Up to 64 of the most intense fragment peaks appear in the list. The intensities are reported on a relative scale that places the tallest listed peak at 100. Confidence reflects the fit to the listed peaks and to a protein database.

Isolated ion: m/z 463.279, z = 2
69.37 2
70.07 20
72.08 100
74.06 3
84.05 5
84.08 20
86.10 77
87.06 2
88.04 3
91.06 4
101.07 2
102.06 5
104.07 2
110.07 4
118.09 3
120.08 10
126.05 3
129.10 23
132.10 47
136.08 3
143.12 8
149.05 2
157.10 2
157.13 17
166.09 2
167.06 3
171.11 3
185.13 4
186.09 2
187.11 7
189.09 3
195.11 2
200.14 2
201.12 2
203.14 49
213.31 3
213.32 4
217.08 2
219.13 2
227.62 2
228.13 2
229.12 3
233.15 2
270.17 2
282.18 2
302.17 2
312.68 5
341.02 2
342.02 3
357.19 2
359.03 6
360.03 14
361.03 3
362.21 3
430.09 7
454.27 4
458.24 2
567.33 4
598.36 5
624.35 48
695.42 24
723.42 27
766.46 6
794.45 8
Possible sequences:
* REAPLGVAI, confident, 99%
Elemental formula: C41H72N12O12
Backbone bonds with an ion: 6 of 8
Species: Homo sapiens
Assignments: 70.07 imm. P, 72.08 imm. V, 84.05 imm. E-H2O, 86.10 imm. L/I, 102.06 imm. E, 129.10 internal GV-CO, 132.10 y1, 143.12 internal LG-CO, 157.10 internal GV, 171.11 internal LG, 185.13 y2-H2O, 203.14 y2, 227.62 b4^2, 228.13 internal GVA, 282.18 internal APL, 312.68 b6^2, 357.19 b3, 362.21 b7^2, 454.27 precursor-H2O^2, 567.33 b5, 624.35 b6, 695.42 a7, 723.42 b7, 766.46 a8, 794.45 b8

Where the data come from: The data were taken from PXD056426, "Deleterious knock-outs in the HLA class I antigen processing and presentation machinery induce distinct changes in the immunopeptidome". This one is from Homo sapiens. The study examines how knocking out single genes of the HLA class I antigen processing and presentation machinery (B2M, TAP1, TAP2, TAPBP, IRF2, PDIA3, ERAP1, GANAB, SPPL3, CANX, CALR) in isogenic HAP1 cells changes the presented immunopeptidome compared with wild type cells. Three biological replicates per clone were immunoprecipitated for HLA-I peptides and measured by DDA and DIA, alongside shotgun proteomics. Experimental condition: strain: HAP1; material: cultured cells; extract: HLA class I immunopeptides (W6/32 immunoprecipitation). The peptides were measured without protease digestion. The spectra come from Q Exactive HF, and fragmentation was by HCD.